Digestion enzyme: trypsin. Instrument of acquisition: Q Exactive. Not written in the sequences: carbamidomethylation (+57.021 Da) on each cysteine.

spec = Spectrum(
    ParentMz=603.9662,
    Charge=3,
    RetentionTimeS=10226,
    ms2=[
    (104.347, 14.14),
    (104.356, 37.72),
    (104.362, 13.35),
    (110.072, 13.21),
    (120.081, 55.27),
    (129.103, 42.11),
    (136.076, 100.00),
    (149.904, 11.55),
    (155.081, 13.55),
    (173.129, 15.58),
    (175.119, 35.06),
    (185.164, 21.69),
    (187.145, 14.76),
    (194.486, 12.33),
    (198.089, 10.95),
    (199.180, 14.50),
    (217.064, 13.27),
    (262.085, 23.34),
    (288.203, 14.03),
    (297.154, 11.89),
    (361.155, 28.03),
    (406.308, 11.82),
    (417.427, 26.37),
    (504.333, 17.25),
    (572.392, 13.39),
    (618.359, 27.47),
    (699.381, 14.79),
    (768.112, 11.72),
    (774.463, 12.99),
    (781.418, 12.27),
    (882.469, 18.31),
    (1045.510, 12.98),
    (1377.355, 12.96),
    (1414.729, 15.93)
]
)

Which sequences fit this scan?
{"M(+15.99)NVFSLGYTYDLSKR": "99%"}

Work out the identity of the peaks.
175.119 → y1
618.359 → y5
781.418 → y6
882.469 → y7
1045.510 → y8
262.085 → b2
361.155 → b3
297.154 → b3-CH4SO
120.081 → imm F
136.076 → imm Y

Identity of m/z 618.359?
m/z 618.359 is y5: the last 5 residues (DLSKR), charge 1+.

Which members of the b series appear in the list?
b2 and b3.